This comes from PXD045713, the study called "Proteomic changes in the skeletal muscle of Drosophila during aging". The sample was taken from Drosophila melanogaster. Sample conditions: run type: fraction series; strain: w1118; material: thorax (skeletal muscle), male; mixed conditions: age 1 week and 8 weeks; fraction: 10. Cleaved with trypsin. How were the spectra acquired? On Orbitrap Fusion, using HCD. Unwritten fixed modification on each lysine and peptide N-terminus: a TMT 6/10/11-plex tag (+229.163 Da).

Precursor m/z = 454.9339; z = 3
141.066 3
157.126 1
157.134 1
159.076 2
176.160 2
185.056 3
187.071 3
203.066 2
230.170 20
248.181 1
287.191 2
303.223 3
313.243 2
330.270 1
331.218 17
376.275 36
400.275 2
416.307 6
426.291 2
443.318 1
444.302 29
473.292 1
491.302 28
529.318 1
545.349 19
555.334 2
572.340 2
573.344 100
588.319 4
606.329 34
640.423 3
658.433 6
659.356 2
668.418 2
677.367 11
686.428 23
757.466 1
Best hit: TLELADDK
Probability correct: 0.99
Modified residues: only the fixed ones; Formula: C54[13C]8H105N11[15N]2O20; Monoisotopic mass: 1361.7808 Da
Peaks accounted for: [(376.275, "y_1"), (491.302, "y_2"), (606.329, "y_3"), (677.367, "y_4"), (331.218, "b_1"), (444.302, "b_2"), (573.344, "b_3"), (686.428, "b_4"), (757.466, "b_5"), (473.292, "y_2-H2O"), (588.319, "y_3-H2O"), (659.356, "y_4-H2O"), (426.291, "b_2-H2O"), (555.334, "b_3-H2O"), (668.418, "b_4-H2O"), (303.223, "a_1"), (416.307, "a_2"), (545.349, "a_3"), (658.433, "a_4"), (159.076, "int. AD-CO"), (187.071, "int. AD"), (230.170, "cleaved tag")]